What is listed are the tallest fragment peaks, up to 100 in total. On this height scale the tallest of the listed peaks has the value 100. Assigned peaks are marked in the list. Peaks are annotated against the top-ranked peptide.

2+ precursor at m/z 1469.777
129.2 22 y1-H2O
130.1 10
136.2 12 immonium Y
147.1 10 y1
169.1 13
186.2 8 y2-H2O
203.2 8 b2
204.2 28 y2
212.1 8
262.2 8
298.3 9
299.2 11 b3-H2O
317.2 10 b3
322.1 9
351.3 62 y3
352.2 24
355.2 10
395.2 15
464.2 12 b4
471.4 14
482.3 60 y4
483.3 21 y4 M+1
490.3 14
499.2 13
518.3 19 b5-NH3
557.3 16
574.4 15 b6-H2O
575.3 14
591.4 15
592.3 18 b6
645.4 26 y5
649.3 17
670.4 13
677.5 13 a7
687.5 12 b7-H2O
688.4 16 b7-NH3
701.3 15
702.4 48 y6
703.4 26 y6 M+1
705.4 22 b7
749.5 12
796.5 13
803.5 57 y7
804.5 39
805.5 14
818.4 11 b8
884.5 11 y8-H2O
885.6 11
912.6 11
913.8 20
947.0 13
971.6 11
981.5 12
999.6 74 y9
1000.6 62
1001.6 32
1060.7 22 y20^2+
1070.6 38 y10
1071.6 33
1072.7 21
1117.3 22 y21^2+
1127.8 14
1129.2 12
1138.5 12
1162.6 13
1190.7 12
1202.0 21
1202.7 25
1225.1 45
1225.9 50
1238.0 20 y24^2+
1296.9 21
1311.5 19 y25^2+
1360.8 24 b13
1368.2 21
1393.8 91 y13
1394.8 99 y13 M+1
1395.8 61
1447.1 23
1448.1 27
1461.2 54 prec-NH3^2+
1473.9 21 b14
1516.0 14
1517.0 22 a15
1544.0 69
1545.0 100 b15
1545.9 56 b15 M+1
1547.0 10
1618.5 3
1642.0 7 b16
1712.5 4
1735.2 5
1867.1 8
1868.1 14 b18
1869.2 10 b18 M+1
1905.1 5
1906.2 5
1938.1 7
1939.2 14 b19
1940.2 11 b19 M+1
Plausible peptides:
- TTNFAGILSQ[Deamidated]GLRIAPPEAPVTGYMFGK with an M+1 precursor, probability 60%
- TTNFAGILSQGLRIAPPEAPVTGYMFGK with an M+2 precursor, probability 30%
Either deamidation, or the instrument picked a heavier isotope.
Species: Homo sapiens | Observed mass: 2937.539 Da (M+1 peak)

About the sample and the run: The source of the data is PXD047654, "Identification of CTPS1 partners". The biological material was derived from Homo sapiens. Recorded for this sample: strain: HEK293T; material: cells; extract: GFP-Trap immunoprecipitate, on-bead tryptic digest. Protein cleavage by trypsin. Setup: Orbitrap Fusion, HCD. Expect fragment mass errors of up to 0.5 m/z.